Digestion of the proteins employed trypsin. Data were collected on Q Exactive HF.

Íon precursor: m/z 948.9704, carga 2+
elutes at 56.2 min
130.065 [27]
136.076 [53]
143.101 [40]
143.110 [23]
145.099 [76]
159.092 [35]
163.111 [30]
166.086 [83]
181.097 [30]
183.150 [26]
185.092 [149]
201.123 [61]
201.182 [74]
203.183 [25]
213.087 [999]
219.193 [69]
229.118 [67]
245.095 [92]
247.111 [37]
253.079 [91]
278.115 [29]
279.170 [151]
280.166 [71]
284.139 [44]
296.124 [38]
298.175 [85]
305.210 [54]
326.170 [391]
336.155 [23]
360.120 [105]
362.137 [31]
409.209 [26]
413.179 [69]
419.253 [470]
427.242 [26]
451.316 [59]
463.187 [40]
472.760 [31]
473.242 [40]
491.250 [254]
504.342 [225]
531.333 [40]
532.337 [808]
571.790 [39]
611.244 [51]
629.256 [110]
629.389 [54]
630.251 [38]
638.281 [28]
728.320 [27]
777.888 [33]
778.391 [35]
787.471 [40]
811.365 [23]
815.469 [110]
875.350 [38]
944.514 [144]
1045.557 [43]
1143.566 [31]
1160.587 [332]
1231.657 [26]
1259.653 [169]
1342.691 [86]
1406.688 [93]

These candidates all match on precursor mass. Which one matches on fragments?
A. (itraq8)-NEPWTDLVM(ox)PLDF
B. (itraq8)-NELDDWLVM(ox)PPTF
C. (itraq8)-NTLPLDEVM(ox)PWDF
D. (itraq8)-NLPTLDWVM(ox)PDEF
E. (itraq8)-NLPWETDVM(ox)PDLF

Option E.

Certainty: confident, 99%
What each peak is: 166.086 [y1 +F] | 279.170 [y2 +L] | 491.250 [y4 +PD] | 638.281 [y5 +M(ox)] | 419.253 [b1 +(itraq8)-N] | 532.337 [b2 +L] | 629.389 [b3 +P] | 815.469 [b4 +W] | 944.514 [b5 +E] | 1045.557 [b6 +T] | 1160.587 [b7 +D] | 1259.653 [b8 +V] | 1406.688 [b9 +M(ox)] | 473.242 [y4-H2O] | 1143.566 [b7-NH3] | 1342.691 [b9-CH4SO] | 504.342 [a2] | 787.471 [a4] | 1231.657 [a8] | 185.092 [internal PD-CO] | 201.123 [internal DL-CO] | 213.087 [internal PD] | 229.118 [internal DL] | 245.095 [internal M(ox)P] | 247.111 [internal VM(ox)] | 284.139 [internal PW] | 326.170 [internal PDL] | 360.120 [internal M(ox)PD] | 362.137 [internal DVM(ox)] | 413.179 [internal PWE] | 463.187 [internal TDVM(ox)] | 629.256 [internal PWETD] | 728.320 [internal PWETDV] | 159.092 [imm. W] | 305.210 [cleaved tag]